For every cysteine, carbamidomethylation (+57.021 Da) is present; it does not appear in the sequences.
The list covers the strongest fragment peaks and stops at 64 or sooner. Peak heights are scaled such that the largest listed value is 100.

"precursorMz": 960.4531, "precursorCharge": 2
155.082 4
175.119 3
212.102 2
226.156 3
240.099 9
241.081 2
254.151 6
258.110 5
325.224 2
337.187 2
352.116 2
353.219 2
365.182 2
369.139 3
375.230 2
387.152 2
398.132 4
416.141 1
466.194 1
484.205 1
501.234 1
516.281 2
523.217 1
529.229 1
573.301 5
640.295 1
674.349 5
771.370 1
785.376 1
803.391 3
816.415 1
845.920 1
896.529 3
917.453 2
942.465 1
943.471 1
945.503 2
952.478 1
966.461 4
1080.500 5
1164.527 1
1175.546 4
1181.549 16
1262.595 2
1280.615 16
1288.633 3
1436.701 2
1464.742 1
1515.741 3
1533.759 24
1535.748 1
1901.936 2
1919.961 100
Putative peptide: EQEPGVVTNYETGPNGTK [99%]
PTMs: none
Molecular formula: C81H126N22O32
Precursor mass error: +0.4 ppm
Explained intensity: 47%
Bonds covered: 11 of 17
Protein's organism: Streptomyces rimosus
Measured neutral mass: 1918.892 Da
Order taken from the database: E1-Q2, G5-V6, P14-K18
Annotation: PG internal = 155.08, PN internal = 212.10, b2-H2O = 240.10, b2-NH3 = 241.08, PGV internal = 254.15, b2 = 258.11, PGVV internal = 353.22, b3-H2O = 369.14, b3 = 387.15, b4-H2O = 466.19, b4 = 484.21, y5 = 516.28, b5-H2O = 523.22, y6 = 573.30, b6 = 640.30, y7 = 674.35, y8-H2O = 785.38, y8 = 803.39, y9 = 966.46, y10 = 1080.50, y11-NH3 = 1164.53, y11 = 1181.55, y12-H2O = 1262.60, y12 = 1280.62, y14 = 1436.70, y15-H2O = 1515.74, y15 = 1533.76

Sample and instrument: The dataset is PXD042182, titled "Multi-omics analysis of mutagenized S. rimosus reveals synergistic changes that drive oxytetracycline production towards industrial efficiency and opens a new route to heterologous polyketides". The sample derives from Streptomyces rimosus subsp. rimosus. Sample conditions: material: cells. Enzyme: trypsin. Source instrument: Q Exactive HF. Multiply charged fragments may be listed at their singly charged m/z, since the data were charge-deconvoluted.